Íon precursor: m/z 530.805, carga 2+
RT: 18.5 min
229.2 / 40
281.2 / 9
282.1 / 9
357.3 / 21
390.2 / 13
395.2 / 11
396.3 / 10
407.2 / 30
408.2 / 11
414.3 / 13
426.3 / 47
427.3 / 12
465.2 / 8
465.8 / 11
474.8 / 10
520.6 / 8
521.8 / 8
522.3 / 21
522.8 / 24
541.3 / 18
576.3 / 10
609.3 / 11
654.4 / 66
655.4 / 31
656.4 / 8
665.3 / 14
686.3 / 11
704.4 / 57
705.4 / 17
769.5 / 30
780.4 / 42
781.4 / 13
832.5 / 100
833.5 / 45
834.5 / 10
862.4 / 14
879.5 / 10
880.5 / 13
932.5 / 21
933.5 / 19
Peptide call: KYDPSLKPL
Match probability: 0.99
Modifications: none; Calculated mass: 1059.5964 Da; Share of listed intensity explained: 57%; Bond coverage: 6 of 8; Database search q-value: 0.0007; Protein match: Carbonic anhydrase 2 (CA2, P00918); Peptide ends: one end was not made by the enzyme; Residues the ladder does not order: P4-L6
Ions assigned: b7 (832.5), y6 (654.4), b6 (704.4), b7 iso1 (833.5), y2 (229.2), y6 iso1 (655.4), b3 (407.2), y7 (769.5), y3 (357.3), y8 (932.5), b6 iso1 (705.4), b3-NH3 (390.2), b3 iso1 (408.2), b6-H2O (686.3), b8(2+) (465.2)

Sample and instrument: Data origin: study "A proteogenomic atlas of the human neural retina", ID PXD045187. Origin (species): Homo sapiens. Recorded for this sample: material: neural retina; clinical group: healthy (no visual impairment). The digest was prepared with chymotrypsin. Instrument | timsTOF Pro 2. Low-resolution MS/MS; allow 0.5 m/z on fragment masses.